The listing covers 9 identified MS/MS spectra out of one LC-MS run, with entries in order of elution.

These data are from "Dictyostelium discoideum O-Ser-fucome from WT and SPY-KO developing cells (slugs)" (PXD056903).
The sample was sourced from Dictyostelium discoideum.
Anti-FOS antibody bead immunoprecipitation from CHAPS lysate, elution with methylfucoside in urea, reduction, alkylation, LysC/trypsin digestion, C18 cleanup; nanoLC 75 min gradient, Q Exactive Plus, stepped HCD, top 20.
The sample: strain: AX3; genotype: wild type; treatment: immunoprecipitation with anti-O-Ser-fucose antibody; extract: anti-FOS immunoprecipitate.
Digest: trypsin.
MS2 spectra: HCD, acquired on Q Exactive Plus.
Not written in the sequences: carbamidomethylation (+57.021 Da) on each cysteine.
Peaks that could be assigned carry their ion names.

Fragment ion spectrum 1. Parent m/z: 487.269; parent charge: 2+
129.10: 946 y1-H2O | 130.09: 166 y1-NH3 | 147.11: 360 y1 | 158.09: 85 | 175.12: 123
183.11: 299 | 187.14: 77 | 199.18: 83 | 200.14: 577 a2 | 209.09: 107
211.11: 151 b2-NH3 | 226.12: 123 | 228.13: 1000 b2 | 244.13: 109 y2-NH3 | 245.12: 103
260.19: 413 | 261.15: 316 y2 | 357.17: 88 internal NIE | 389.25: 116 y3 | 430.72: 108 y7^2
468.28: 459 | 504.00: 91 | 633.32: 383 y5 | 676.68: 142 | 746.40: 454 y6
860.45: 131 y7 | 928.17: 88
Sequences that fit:
- INIEDKNK (0.99)
Matched intensity: 69%
Cleavages seen: 6 of 7
Precursor neutral mass: 972.523 Da
Order not shown by the fragments: E4-D5

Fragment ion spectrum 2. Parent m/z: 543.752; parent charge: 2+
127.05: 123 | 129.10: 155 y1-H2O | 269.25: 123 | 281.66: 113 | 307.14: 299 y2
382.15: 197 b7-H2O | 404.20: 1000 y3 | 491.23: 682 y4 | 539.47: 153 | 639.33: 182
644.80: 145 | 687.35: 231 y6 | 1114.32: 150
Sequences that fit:
- GGGGGGGPVSPCK (0.90)
Matched intensity: 72%
Cleavages seen: 4 of 12
Precursor neutral mass: 1085.489 Da
Order not shown by the fragments: P8-V9, C12-K13

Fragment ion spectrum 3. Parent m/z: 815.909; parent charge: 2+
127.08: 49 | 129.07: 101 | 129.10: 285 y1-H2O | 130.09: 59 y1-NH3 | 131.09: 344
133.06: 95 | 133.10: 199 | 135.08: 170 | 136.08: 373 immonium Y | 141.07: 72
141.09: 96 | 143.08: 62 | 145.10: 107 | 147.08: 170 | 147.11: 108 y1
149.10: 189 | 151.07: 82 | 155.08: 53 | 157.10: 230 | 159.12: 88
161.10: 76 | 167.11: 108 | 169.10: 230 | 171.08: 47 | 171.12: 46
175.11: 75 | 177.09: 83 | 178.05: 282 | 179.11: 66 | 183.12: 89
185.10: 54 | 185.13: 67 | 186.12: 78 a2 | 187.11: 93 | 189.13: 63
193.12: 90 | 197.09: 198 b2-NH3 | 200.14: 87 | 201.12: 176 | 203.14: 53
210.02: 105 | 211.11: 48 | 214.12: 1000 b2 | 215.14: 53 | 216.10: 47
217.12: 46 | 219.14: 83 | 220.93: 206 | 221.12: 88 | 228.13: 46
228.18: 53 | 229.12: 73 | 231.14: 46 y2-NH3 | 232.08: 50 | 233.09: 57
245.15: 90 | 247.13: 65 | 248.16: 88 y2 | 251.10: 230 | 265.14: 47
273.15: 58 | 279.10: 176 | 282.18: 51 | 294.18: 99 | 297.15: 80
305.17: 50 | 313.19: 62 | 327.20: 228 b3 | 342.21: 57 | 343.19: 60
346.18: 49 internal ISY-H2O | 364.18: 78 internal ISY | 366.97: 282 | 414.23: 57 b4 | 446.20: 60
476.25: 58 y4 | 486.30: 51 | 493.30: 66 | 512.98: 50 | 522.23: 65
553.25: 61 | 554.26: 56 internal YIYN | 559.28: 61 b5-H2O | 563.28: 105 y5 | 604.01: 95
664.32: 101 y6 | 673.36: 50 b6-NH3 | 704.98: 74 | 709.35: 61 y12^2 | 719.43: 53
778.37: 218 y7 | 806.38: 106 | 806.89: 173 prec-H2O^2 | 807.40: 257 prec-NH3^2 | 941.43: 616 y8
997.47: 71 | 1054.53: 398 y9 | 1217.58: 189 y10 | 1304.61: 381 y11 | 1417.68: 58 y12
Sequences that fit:
- VNISYIYNTSNNTK (0.99)
Matched intensity: 44%
Cleavages seen: 11 of 13
Precursor neutral mass: 1629.803 Da
Order not shown by the fragments: V1-N2

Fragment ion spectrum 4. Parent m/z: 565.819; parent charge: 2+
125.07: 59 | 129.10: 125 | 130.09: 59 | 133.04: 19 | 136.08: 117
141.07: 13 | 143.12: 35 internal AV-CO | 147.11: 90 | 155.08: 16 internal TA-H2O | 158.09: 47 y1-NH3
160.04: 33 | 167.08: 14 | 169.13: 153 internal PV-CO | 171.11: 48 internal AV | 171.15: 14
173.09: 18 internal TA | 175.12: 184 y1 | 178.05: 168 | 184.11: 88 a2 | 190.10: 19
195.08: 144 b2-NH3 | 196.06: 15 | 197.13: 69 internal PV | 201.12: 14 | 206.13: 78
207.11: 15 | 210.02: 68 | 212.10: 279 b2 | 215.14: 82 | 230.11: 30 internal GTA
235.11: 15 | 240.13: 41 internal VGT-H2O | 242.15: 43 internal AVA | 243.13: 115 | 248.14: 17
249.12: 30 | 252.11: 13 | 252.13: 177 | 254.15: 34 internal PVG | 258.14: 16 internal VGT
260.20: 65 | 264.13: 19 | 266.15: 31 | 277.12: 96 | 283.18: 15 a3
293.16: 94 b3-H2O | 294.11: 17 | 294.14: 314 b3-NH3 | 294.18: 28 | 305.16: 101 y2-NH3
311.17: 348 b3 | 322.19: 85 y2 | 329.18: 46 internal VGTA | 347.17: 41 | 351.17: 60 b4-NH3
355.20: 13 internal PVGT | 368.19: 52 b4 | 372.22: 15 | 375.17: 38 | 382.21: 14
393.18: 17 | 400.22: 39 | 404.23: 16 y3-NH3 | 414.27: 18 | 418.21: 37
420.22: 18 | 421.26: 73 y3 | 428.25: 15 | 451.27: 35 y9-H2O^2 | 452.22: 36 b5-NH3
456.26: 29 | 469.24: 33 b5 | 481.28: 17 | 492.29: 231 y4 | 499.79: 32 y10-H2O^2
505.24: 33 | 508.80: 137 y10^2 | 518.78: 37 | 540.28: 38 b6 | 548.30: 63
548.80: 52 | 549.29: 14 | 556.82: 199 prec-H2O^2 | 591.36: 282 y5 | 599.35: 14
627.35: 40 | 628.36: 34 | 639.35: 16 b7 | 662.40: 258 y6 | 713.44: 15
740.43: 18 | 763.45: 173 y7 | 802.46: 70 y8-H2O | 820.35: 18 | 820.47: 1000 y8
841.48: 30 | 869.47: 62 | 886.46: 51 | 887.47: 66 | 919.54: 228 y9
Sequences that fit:
- NPVGTAVAVFR (0.99)
Matched intensity: 68%
Cleavages seen: 10 of 10
Precursor neutral mass: 1129.623 Da
Order not shown by the fragments: none

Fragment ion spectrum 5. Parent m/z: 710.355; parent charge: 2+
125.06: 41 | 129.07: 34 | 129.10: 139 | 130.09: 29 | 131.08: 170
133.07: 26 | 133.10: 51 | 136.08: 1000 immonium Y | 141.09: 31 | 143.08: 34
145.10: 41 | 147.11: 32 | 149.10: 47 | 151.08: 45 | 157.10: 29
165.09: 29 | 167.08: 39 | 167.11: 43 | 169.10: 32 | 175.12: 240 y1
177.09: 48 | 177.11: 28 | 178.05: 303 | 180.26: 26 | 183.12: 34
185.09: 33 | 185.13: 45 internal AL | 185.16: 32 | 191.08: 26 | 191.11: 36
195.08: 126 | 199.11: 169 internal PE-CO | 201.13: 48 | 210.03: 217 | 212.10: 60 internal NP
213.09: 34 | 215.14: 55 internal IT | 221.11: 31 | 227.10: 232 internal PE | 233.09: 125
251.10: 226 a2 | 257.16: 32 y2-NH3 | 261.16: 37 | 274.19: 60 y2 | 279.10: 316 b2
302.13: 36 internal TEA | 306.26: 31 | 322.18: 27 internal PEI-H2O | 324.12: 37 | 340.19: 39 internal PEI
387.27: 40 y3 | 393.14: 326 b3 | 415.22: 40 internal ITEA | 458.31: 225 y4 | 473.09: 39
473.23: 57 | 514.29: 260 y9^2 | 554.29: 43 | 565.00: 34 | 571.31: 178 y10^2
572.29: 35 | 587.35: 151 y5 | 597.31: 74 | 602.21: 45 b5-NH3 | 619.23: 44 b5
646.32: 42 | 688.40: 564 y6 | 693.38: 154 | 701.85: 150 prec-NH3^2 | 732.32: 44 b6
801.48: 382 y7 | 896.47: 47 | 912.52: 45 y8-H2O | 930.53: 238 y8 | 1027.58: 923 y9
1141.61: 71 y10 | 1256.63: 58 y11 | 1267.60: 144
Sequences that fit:
- YDNPEITEALVR (0.90)
Matched intensity: 69%
Cleavages seen: 11 of 11
Precursor neutral mass: 1418.695 Da
Order not shown by the fragments: none

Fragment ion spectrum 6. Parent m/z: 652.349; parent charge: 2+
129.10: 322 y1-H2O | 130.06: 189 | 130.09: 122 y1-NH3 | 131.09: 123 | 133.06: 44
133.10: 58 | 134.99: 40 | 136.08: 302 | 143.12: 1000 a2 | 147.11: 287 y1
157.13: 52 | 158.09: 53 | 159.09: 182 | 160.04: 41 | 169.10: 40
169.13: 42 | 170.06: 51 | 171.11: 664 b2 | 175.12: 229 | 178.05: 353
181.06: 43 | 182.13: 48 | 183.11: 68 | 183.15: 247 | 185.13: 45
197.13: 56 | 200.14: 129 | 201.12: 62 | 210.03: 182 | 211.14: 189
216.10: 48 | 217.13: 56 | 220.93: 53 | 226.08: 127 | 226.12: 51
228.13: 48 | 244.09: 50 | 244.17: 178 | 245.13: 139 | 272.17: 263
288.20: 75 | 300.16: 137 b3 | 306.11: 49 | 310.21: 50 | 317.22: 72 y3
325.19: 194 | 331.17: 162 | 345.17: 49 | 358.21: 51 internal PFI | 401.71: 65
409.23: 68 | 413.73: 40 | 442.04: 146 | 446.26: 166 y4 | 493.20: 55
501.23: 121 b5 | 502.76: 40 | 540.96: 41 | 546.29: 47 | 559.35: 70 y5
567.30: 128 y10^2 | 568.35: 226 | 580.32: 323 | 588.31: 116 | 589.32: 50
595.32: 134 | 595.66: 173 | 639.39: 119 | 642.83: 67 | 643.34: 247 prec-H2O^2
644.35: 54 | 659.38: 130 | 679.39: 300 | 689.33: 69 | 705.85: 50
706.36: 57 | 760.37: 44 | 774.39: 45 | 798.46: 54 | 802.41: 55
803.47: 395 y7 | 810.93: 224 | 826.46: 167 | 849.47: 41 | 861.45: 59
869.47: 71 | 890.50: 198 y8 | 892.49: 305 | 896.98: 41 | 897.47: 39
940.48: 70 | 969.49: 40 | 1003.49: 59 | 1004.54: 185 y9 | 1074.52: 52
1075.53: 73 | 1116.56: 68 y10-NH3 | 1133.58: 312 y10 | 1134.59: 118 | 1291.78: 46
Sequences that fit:
- AVENSPFIEGLK (0.99)
Matched intensity: 35%
Cleavages seen: 8 of 11
Precursor neutral mass: 1302.683 Da
Order not shown by the fragments: A1-V2, P6-F7, G10-L11

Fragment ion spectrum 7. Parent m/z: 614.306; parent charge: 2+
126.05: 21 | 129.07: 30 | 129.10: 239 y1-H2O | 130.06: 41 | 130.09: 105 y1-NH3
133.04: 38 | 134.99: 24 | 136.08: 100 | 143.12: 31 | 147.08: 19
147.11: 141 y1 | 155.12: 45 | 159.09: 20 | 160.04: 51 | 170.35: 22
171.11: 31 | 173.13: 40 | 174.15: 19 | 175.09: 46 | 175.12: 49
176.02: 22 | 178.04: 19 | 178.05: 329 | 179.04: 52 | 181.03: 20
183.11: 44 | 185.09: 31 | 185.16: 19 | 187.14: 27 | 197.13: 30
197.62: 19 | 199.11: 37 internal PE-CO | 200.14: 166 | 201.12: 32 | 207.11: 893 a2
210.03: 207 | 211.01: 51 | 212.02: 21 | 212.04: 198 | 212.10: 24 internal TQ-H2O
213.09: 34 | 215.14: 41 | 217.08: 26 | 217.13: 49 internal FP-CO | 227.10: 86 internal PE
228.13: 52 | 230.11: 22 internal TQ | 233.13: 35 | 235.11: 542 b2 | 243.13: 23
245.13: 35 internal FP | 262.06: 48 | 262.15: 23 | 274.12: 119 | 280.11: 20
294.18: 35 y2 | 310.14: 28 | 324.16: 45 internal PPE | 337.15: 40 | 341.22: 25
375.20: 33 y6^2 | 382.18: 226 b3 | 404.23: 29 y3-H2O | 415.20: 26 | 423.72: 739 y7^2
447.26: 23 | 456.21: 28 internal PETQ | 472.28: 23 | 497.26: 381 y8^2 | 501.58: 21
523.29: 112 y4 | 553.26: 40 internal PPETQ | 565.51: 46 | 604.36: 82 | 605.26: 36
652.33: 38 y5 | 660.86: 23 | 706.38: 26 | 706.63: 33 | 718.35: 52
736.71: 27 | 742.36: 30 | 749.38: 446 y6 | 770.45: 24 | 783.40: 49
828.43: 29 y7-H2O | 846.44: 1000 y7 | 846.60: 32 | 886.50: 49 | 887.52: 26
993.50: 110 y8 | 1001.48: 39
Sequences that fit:
- SFFPPETQFK (0.99)
Matched intensity: 64%
Cleavages seen: 7 of 9
Precursor neutral mass: 1226.597 Da
Order not shown by the fragments: S1-F2, T7-Q8

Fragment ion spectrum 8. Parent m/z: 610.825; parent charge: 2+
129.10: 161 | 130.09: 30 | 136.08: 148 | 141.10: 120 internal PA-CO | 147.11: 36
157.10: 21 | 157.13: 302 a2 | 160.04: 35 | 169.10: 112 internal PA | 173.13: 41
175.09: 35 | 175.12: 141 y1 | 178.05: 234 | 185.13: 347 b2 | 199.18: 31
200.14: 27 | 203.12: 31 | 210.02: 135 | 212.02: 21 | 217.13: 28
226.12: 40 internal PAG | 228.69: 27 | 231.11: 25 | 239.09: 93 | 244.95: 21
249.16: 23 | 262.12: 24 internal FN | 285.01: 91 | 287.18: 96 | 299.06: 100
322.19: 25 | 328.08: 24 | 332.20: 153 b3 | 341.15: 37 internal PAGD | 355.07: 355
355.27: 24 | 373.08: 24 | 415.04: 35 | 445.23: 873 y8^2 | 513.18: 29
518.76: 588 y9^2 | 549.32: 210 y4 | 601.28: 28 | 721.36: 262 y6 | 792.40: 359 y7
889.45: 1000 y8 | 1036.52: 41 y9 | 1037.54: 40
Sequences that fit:
- ALFPAGDFNIR (0.99)
Matched intensity: 69%
Cleavages seen: 6 of 10
Precursor neutral mass: 1219.635 Da
Order not shown by the fragments: A1-L2, G6-D7, F8-I10

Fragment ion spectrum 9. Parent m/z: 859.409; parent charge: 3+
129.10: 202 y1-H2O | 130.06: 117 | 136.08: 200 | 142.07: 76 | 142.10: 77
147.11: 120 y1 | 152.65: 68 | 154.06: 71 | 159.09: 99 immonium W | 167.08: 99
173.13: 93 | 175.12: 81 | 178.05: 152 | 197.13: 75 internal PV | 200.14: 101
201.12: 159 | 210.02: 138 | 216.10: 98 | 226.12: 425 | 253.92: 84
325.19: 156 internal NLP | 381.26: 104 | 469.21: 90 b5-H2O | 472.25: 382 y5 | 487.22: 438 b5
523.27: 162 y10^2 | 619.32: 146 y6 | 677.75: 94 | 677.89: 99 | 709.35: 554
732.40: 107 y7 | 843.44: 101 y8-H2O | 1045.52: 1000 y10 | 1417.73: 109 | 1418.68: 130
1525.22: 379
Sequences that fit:
- DGSNLPVQTWSSCVPSELFGPNGK (0.90)
Matched intensity: 47%
Cleavages seen: 6 of 23
Precursor neutral mass: 2575.205 Da
Order not shown by the fragments: D1-L5, P6-V14, P15-E17, G20-G23